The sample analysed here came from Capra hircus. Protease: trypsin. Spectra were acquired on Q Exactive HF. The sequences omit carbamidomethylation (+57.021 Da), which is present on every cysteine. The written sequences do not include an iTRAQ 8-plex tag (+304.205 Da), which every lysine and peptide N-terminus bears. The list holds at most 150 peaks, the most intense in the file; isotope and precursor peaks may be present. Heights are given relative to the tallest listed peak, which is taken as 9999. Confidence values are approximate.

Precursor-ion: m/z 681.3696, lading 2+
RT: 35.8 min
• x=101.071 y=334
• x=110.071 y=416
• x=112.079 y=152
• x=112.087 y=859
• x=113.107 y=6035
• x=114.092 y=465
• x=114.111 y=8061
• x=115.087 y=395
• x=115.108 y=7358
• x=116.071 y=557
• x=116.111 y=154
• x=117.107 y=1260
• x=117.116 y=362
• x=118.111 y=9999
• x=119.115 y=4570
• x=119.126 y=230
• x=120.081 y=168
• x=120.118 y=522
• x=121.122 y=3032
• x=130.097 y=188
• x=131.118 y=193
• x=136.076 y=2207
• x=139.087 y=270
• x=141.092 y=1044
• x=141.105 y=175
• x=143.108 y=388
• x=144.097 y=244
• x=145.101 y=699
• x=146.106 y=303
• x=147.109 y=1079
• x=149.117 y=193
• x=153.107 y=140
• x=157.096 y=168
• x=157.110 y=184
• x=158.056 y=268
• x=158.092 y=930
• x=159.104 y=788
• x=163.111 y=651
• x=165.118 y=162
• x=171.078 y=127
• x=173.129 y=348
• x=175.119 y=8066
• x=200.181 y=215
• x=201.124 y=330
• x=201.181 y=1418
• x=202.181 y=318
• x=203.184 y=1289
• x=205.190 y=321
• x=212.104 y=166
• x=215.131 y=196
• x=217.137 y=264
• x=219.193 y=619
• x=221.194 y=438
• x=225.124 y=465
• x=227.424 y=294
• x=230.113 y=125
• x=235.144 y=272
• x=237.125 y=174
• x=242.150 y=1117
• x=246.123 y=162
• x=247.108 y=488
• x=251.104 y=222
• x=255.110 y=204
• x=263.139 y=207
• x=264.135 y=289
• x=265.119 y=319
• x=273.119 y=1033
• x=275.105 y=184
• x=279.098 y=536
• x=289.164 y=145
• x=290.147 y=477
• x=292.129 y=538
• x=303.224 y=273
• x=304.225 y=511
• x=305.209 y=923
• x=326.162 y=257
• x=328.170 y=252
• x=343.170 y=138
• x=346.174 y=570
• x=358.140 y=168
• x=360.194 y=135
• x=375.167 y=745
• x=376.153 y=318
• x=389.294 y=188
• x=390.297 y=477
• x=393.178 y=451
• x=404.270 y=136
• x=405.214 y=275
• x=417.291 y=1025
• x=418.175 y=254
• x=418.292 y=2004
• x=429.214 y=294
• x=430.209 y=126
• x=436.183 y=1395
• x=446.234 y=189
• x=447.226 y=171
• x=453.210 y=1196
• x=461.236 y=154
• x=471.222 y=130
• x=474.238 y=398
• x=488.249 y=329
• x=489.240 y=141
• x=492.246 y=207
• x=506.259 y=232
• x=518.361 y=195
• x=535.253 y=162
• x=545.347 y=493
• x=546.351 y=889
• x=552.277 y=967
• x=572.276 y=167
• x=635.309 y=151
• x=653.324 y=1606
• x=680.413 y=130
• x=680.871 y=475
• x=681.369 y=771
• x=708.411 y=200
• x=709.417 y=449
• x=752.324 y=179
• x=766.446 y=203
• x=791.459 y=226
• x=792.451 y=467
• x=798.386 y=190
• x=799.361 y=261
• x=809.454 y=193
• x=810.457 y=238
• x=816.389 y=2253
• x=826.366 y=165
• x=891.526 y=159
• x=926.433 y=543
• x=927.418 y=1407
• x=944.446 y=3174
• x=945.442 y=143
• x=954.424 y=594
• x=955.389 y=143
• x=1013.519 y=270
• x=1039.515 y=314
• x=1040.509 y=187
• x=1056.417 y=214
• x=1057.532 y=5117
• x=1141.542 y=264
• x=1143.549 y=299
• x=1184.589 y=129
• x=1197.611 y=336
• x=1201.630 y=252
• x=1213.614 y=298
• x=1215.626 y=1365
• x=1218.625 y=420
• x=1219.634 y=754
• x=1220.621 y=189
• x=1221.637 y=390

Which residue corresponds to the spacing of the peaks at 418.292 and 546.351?
Here the gap is 128.059, a match for glutamine (Q) with its residue mass of 128.059.

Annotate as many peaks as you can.
reporter: 118.111
y1: 175.119
reporter: 114.111
reporter: 115.108
reporter: 113.107
reporter: 119.115
y7: 944.446
reporter: 121.122
y6: 816.389
immonium Y: 136.076
b1: 418.292
y5: 653.324
y7-NH3: 927.418
y3-NH3: 436.183
reporter: 117.107
y3: 453.210
y2-NH3: 273.119
y4: 552.277
y1-NH3: 158.092
intact tag: 305.209
b2: 546.351
immonium R-NH3: 112.087
precursor²⁺: 681.369
int(QYT-H2O): 375.167
y7-H2O: 926.433
int(QY): 292.129
int(YD): 279.098
reporter: 120.118
int(YT-H2O): 247.108
y2: 290.147
a1: 390.297
b4-H2O: 792.451
int(QYT): 393.178
b3: 709.417
reporter: 117.116
int(TV-CO): 173.129
immonium Q: 101.071
int(TV): 201.124
int(YT): 265.119
int(QY-CO): 264.135
int(VY-CO): 235.144
y6-NH3: 799.361
b4: 810.457
int(YD-CO): 251.104
int(VY): 263.139
int(QYTV): 492.246
a2: 518.361
y6-H2O: 798.386
y1-H2O: 157.110
int(YT-CO): 237.125
y4-NH3: 535.253
b5-H2O: 891.526
reporter: 116.111
y5-H2O: 635.309
y7 M+1: 945.442

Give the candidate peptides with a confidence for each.
IQYTVYDR (confidence 0.99)

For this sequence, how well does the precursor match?
Theoretical m/z = 681.3720, thus error = -3.5 ppm.